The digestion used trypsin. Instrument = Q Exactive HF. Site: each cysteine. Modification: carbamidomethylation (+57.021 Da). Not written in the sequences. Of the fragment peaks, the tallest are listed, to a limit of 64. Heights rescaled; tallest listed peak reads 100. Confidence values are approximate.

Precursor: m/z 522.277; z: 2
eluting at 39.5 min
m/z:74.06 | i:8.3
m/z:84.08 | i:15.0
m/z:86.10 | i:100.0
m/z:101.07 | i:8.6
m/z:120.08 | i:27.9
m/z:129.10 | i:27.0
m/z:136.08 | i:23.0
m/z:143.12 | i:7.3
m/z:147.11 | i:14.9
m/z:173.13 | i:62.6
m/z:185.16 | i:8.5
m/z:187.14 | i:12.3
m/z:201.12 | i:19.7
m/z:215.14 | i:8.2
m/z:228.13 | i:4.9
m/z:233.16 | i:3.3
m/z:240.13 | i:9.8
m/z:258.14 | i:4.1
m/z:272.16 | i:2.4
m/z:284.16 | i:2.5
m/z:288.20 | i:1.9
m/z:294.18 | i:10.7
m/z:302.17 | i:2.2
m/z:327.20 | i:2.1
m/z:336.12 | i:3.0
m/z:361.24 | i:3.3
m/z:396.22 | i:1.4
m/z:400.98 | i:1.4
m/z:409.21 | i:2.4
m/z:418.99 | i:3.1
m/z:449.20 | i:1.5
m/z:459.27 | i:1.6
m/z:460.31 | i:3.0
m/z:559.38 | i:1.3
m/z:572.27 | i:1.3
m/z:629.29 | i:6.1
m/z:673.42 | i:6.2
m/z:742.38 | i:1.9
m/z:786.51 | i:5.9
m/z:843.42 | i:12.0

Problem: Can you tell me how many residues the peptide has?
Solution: 9 residues.

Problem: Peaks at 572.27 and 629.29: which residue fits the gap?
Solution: The observed gap, 57.02, agrees with the residue mass of glycine (G), 57.02.

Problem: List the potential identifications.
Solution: TVTLGYDFK
How sure: 99%

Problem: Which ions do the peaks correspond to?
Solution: a1 (74.06); immonium K-NH3 (84.08); immonium L/I (86.10); immonium F (120.08); y1-H2O (129.10); immonium Y (136.08); y1 (147.11); a2 (173.13); TL-CO internal (187.14); b2 (201.12); TL internal (215.14); TLG internal (272.16); b3-H2O (284.16); y2 (294.18); b3 (302.17); GYD internal (336.12); y3 (409.21); LGYD internal (449.20); y4 (572.27); y5 (629.29); y6 (742.38); y7 (843.42)

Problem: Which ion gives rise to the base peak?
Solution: m/z 86.10 is labelled immonium L/I, which refers to the immonium ion of leucine or isoleucine.

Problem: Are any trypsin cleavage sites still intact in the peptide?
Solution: None.